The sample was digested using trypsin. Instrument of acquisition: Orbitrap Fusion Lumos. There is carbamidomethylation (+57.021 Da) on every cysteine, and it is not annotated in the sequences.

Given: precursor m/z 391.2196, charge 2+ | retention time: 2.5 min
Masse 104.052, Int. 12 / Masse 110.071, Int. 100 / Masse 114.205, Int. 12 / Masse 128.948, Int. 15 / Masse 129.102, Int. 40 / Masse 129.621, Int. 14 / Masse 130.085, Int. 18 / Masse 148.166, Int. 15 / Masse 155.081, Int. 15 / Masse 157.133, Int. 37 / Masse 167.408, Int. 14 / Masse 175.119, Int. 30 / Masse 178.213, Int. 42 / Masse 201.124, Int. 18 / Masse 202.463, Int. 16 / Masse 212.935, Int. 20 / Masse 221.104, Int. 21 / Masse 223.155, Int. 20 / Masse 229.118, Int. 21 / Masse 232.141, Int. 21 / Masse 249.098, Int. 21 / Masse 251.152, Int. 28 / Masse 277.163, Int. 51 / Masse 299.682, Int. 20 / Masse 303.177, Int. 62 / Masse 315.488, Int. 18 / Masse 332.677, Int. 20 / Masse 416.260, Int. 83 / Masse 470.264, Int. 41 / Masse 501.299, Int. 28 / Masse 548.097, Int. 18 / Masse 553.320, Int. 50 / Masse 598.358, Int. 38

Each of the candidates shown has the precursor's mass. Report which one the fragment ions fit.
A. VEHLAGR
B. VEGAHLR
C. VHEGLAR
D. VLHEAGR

It is A, VEHLAGR.

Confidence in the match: 0.95
Interpreted peaks: 175.119 y1 | 232.141 y2 | 303.177 y3 | 416.260 y4 | 553.320 y5 | 277.163 y5²⁺ | 229.118 b2 | 332.677 y6-H2O²⁺ | 201.124 a2 | 223.155 int HL-CO | 251.152 int HL | 110.071 immonium H